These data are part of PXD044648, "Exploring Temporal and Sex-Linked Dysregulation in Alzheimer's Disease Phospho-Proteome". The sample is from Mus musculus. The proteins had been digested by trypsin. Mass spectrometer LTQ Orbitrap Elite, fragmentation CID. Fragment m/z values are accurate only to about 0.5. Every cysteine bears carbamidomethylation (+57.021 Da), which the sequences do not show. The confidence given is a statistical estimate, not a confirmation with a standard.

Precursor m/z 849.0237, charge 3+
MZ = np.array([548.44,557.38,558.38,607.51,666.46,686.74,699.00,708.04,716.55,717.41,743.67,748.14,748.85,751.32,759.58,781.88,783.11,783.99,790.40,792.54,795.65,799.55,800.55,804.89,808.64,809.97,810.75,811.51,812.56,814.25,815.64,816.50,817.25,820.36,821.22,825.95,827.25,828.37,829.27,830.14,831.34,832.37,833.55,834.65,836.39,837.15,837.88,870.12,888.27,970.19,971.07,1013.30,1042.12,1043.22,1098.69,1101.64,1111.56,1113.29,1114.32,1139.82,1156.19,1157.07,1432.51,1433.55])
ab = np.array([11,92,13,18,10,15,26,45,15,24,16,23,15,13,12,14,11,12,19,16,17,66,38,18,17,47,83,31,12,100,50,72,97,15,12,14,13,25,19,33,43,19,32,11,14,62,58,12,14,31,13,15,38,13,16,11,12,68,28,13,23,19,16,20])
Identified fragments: 831.34: y7, 888.27: y8 +G, 1113.29: y10 +PQ, 557.38: y10++, 970.19: y18++, 1013.30: y19++ +S, 1042.12: y20++ +G, 1098.69: y21++ +L, 1156.19: y22++ +D, 1101.64: b11, 666.46: b13++ +ET, 1432.51: b14 +T, 790.40: y8-H3PO4, 708.04: b14-H2O++, 808.64: y16-H3PO4++ or y15++, 820.36: y23+++ or b16-H2O++, 816.50: parent-H3PO4+++, 1114.32: y10 13C
Candidate: SFDLGSPKPGDETTPQGDSADEKS[+79.9663]
Chance of being right: 50%
Could also be: SFDLGSPKPGDETTPQGDS[+79.9663]ADEKS (prob. 50%)
Protein match: Kalirin (Kalrn, A2CG49); Position in protein: 1771-1794; Organism: Mus musculus